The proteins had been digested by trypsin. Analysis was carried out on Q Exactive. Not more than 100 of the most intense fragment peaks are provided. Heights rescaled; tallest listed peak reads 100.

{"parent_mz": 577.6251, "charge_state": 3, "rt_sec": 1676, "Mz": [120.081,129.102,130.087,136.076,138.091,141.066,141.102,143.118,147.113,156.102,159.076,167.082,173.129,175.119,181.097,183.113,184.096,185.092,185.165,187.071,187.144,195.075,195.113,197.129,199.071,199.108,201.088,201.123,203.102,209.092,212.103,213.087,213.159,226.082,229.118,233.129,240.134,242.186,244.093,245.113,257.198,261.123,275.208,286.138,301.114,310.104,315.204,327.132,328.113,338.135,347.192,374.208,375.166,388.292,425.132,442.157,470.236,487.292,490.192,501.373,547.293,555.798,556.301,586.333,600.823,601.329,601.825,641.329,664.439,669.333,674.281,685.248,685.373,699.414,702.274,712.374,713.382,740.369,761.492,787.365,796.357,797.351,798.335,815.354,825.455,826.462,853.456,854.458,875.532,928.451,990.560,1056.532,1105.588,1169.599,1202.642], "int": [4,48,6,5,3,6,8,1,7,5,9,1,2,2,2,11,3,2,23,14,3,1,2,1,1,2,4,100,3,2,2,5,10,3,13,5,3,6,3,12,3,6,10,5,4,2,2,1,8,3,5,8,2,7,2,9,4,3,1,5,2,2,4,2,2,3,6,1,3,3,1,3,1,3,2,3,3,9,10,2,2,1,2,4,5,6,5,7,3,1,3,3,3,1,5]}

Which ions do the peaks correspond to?
  147.113 y1
  275.208 y2
  388.292 y3
  501.373 y4
  664.439 y5
  761.492 y6
  875.532 y7
  990.560 y8
  1105.588 y9
  1202.642 y10
  601.825 y10 2+
  229.118 b2
  286.138 b3
  129.102 y1-H2O
  130.087 y1-NH3
  257.198 y2-H2O
  201.123 a2
  301.114 internal-GEN
  327.132 internal-NPD
  328.113 internal-PDD
  374.208 internal-PYI
  375.166 internal-NPY
  442.157 internal-NPDD
  487.292 internal-PYII
  490.192 internal-DNPY
  702.274 internal-PDDNPY
  136.076 imm Y

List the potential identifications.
{"DLGENPDDNPYIIKK": 0.99}

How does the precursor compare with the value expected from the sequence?
Since the calculated m/z is 577.6247, the error works out to +0.7 ppm.

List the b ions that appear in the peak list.
b2 and b3.

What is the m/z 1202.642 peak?
Ion y10 is the peak at m/z 1202.642: the last 10 residues (PDDNPYIIKK), charge 1+.

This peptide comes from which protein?
DJ-1/PfpI domain-containing protein (AA0117_g2029, A0A4Q4NR28, Alternaria alternata), residues 191 to 205 (not unique: other genes encoding it, 1).